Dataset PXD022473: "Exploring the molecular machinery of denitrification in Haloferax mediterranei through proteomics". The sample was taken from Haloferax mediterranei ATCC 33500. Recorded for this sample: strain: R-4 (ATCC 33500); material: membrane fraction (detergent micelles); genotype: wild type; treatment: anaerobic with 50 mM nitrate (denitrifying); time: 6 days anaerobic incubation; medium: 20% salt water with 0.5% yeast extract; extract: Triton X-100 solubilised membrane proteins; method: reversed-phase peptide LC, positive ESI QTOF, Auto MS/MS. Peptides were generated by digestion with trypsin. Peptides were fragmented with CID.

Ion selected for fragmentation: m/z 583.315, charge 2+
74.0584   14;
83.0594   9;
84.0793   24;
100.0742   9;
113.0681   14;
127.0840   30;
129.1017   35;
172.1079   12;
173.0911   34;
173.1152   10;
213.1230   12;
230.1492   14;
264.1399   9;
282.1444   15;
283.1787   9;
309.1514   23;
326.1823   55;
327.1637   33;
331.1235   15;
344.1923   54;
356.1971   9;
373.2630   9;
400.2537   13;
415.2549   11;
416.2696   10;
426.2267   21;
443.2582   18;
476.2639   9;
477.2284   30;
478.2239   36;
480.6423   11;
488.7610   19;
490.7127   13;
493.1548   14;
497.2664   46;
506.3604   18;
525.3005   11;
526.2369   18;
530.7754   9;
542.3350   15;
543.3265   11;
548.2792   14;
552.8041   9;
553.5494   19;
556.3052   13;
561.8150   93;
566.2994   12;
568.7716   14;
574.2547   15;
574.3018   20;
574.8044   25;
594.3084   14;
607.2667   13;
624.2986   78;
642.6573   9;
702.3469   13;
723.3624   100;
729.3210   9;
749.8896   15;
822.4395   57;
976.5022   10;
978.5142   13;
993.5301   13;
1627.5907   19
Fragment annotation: y4 at 477.2284; y5 +F at 624.2986; y6 +V at 723.3624; y7 +V at 822.4395; y8 +K[Carbamyl] at 993.5301; y8++ at 497.2664; b2 +AT at 173.0911; b3 +K[Carbamyl] at 344.1923; b4 +V at 443.2582; b5 +V at 542.3350; y1-H2O at 129.1017; y5-NH3 at 607.2667; y8-NH3 at 976.5022; y8-NH3++ at 488.7610; b3-H2O at 326.1823; b3-NH3 at 327.1637; b4-NH3 at 426.2267; b5-NH3 at 525.3005; precursor-H2O++ at 574.3018; precursor-NH3++ at 574.8044; internal SNE at 331.1235; imm(T) at 74.0584; imm(K-NH3) at 84.0793
Assignment: ATK[Carbamyl]VVFSNEK
Reliability: very likely, 90%
Molecular formula: C51H84N14O17
Share of listed intensity explained: 54%
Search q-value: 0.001
Protein match: 4Fe-4S dicluster domain-containing protein (hdrD, I3R150)
Location: 68-77
Taxon: Haloferax mediterranei